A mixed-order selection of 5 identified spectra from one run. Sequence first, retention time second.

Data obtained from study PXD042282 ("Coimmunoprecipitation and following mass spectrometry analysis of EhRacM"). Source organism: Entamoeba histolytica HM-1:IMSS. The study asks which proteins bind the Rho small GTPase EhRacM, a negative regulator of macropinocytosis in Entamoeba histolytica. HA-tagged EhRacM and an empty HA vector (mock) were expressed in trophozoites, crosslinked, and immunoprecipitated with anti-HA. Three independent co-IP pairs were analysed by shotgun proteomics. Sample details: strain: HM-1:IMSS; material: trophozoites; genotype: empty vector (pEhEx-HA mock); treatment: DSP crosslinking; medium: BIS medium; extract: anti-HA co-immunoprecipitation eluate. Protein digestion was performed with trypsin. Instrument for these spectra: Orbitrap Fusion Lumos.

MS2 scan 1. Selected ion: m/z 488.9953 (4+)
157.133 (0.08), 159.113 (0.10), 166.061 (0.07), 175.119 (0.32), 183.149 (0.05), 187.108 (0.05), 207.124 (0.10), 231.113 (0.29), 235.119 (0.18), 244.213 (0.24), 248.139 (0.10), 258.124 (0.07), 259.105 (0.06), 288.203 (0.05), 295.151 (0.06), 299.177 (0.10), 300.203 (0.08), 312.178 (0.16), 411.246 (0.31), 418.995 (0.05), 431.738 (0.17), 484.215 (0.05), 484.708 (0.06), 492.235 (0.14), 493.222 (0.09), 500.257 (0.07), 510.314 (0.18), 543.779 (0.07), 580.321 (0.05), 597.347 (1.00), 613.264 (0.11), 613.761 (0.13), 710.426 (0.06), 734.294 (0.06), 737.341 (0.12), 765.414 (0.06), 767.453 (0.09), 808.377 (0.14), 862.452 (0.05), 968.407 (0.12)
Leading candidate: QFPHPFAC[Carbamidomethyl]SNGISVVHR [99%]
Fragment annotation: {"y1": 175.119, "y2": 312.178, "y3": 411.246, "y4": 510.314, "y5": 597.347, "y5 2+": 299.177, "y6": 710.426, "y7": 767.453, "b8 2+": 493.222, "y2-NH3": 295.151, "y5-NH3": 580.321, "b2-H2O": 258.124, "b2-NH3": 259.105, "b4-H2O": 492.235, "b6-NH3": 737.341, "b7-NH3": 808.377, "b8-NH3": 968.407, "b8-H2O 2+": 484.215, "b8-NH3 2+": 484.708, "b11-H2O 2+": 613.264, "b11-NH3 2+": 613.761, "a2": 248.139, "internal SV-CO": 159.113, "internal SV": 187.108, "internal PH-CO": 207.124, "internal PH": 235.119}
RT (min): 55.0

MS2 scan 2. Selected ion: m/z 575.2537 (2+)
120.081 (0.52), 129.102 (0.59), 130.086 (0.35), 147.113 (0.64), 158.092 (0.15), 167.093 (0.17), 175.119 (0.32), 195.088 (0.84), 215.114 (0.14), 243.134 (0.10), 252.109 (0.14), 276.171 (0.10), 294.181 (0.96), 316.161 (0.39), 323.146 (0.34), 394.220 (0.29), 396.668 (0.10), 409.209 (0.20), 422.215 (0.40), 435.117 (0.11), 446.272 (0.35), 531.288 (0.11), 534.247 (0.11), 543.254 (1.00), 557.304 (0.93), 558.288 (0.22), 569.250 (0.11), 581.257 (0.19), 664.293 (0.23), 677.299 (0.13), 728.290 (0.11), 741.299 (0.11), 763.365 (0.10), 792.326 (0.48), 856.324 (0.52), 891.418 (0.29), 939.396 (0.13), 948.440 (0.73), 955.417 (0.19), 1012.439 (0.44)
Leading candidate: HGGAVM[Oxidation]GDDFK [99%]
Fragment annotation: {"y1": 147.113, "y2": 294.181, "y3": 409.209, "y5": 581.257, "y6": 728.290, "y9": 955.417, "y10": 1012.439, "b2": 195.088, "b3": 252.109, "b4": 323.146, "b5": 422.215, "b6": 569.250, "b8": 741.299, "b9": 856.324, "y1-H2O": 129.102, "y1-NH3": 130.086, "y2-H2O": 276.171, "y6-CH4SO": 664.293, "y7-CH4SO": 763.365, "y9-CH4SO": 891.418, "y10-CH4SO": 948.440, "b8-CH4SO": 677.299, "b9-CH4SO": 792.326, "b10-CH4SO": 939.396, "a2": 167.093, "a5": 394.220, "p-CH4SO 2+": 543.254, "internal M[Oxidation]GDD": 435.117, "immonium F": 120.081}
RT (min): 24.9

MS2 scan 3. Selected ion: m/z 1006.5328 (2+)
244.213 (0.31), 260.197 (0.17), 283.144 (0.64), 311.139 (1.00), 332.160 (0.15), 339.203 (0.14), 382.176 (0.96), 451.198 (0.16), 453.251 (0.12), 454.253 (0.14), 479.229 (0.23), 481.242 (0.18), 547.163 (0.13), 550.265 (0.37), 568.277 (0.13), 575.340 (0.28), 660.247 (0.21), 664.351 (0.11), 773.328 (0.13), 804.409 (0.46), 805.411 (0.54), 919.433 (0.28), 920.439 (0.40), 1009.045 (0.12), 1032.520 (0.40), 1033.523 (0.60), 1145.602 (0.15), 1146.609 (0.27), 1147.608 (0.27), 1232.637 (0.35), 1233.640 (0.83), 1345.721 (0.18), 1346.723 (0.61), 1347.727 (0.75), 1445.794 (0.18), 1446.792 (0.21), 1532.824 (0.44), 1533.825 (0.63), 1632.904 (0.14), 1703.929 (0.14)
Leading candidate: YFAVSVLSIIDGGDSDILK [99%]
Fragment annotation: {"y2": 260.197, "y5": 575.340, "y8": 804.409, "y9": 919.433, "y10": 1032.520, "y11": 1145.602, "y12": 1232.637, "y13": 1345.721, "b2": 311.139, "b3": 382.176, "b4": 481.242, "b5": 568.277, "b5-H2O": 550.265, "a2": 283.144, "a4": 453.251}
RT (min): 90.2

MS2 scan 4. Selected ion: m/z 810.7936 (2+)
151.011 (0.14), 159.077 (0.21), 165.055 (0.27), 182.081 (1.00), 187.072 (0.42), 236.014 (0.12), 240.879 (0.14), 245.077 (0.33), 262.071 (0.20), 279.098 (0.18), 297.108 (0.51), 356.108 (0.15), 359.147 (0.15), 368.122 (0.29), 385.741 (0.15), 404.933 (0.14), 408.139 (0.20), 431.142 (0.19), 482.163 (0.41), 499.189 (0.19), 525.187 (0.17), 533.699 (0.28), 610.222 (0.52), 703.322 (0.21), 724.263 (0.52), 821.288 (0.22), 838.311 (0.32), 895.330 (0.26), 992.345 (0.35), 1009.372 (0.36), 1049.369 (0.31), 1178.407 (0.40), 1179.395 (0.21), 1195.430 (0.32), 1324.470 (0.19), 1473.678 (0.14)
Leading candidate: DDHNQNNGNGEEDY [99%]
Fragment annotation: {"y1": 182.081, "y2": 297.108, "b3": 368.122, "b4": 482.163, "b5": 610.222, "b6": 724.263, "b7": 838.311, "b8": 895.330, "b9": 1009.372, "b10 2+": 533.699, "b11": 1195.430, "b12": 1324.470, "y2-H2O": 279.098, "y3-H2O": 408.139, "b7-NH3": 821.288, "b9-NH3": 992.345, "b10-NH3": 1049.369, "b10-NH3 2+": 525.187, "b11-NH3": 1178.407, "internal GE-CO": 159.077, "internal GE": 187.072, "internal ED": 245.077, "internal GEED": 431.142}
RT (min): 25.3

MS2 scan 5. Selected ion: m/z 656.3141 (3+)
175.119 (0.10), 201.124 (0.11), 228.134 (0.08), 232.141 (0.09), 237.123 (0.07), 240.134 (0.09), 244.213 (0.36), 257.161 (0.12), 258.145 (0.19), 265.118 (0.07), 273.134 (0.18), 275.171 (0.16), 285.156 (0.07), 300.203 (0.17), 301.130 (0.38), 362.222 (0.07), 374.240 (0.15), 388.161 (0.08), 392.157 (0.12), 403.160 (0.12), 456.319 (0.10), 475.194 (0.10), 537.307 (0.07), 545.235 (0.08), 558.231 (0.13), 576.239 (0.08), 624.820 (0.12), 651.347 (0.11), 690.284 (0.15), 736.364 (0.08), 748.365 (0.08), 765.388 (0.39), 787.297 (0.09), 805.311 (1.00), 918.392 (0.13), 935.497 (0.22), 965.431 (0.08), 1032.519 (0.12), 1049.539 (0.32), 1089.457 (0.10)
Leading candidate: HYSSTNDINGLNNYVQK [99%]
Fragment annotation: {"y2": 275.171, "y3": 374.240, "y4": 537.307, "y5": 651.347, "y6": 765.388, "y8": 935.497, "y9": 1049.539, "b2": 301.130, "b3": 388.161, "b4": 475.194, "b5": 576.239, "b6": 690.284, "b7": 805.311, "b7 2+": 403.160, "b8": 918.392, "b10": 1089.457, "b10 2+": 545.235, "y2-H2O": 257.161, "y2-NH3": 258.145, "y6-NH3": 748.365, "y9-NH3": 1032.519, "b5-H2O": 558.231, "b7-H2O": 787.297, "a2": 273.134, "internal IN": 228.134, "internal ING": 285.156, "internal NNY": 392.157}
RT (min): 47.7